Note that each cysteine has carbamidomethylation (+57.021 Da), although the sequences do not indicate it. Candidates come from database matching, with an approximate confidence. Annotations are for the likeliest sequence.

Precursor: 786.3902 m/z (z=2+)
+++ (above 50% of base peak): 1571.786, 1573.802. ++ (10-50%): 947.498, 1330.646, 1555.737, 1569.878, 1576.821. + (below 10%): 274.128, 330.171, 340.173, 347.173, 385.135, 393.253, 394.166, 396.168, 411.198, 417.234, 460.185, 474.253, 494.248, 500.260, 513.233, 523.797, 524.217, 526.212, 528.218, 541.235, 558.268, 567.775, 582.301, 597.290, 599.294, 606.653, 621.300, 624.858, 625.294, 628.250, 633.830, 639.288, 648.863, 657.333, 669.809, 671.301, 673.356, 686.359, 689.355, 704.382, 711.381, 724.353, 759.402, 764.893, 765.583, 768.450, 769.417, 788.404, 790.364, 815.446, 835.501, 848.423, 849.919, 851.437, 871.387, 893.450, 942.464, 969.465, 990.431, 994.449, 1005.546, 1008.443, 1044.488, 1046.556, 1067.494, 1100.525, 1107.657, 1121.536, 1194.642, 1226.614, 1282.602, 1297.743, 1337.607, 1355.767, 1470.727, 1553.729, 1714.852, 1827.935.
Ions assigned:
621.300,y5
848.423,y7
947.498,y8
474.253,y8++
1046.556,y9
523.797,y9++
673.356,y12++
526.212,b5
625.294,b6
724.353,b7
394.166,b4-NH3
597.290,a6
Best candidate: [Gln->pyro-Glu]-QDLADVVQVCEGKK
Confidence: 90%
Modifications: cyclisation to pyroglutamate on the N-terminus
Monoisotopic mass: 1570.7661 Da
Error: -0.2 ppm
Matched intensity: 11%
Bonds covered: 5 of 13
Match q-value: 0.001
Protein's organism: Mus musculus
Precursor neutral mass: 1570.766 Da

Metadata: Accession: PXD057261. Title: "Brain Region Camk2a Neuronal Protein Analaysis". The sample material stems from Mus musculus. Conditions of this sample: extract: BONCAT-labelled protein enrichment (DBCO beads). Cleaved with trypsin. Instrument used: timsTOF Pro.